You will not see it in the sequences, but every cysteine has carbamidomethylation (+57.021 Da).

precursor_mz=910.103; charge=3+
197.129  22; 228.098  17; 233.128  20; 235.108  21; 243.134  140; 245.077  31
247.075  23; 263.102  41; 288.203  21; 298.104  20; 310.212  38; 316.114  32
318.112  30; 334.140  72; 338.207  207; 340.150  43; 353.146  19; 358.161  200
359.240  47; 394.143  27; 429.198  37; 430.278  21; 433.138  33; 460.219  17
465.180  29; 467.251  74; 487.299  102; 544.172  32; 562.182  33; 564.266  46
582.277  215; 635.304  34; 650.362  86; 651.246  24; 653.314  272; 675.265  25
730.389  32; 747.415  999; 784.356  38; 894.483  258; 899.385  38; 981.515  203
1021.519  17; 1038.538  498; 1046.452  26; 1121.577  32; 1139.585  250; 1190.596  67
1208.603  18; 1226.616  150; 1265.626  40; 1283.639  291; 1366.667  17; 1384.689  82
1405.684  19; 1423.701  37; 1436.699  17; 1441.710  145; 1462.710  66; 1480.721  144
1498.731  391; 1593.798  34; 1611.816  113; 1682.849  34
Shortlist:
- (pyro)-QILEDAMDFALGGTGSTGSFPYGAALR: 99%
Mods: cyclisation to pyroglutamate on the N-terminus | Theoretical neutral mass: 2727.2850 Da | Neutral mass: 2727.287 Da | Residues the ladder does not order: Q1-L3, L26-R27
Fragment annotation: a(2) 197.129, internal-SF 235.108, internal-LE 243.134, internal-ED 245.077, internal-MD 247.075, internal-DF 263.102, y(2) 288.203, internal-EDA-H2O 298.104, a(3) 310.212, internal-EDA 316.114, internal-DAM 318.112, internal-DFA 334.140, b(3) 338.207, internal-LED-H2O 340.150, internal-LED 358.161, y(3) 359.240, internal-MDF 394.143, internal-LEDA 429.198, y(4) 430.278, internal-DAMD 433.138, internal-PYGAA 460.219, internal-AMDF 465.180, b(4) 467.251, y(5) 487.299, b(5)-H2O 564.266, b(5) 582.277, b(6)-H2O 635.304, y(6) 650.362, b(6) 653.314, y(7)-NH3 730.389, y(7) 747.415, b(7) 784.356, y(8) 894.483, b(8) 899.385, y(9) 981.515, y(10)-NH3 1021.519, y(10) 1038.538, b(9) 1046.452, y(11)-H2O 1121.577, y(11) 1139.585, y(12)-H2O 1208.603, y(12) 1226.616, y(13)-H2O 1265.626, y(13) 1283.639, y(14)-H2O 1366.667, y(14) 1384.689, y(15)-H2O 1423.701, y(15) 1441.710, y(16)-H2O 1480.721, y(16) 1498.731, y(17)-H2O 1593.798, y(17) 1611.816, y(18) 1682.849

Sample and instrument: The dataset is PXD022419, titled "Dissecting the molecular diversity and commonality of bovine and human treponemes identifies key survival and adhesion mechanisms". Sample conditions: organism: Treponema phagedenis; material: cell pellet. The digest was prepared with trypsin. Acquired on Q Exactive.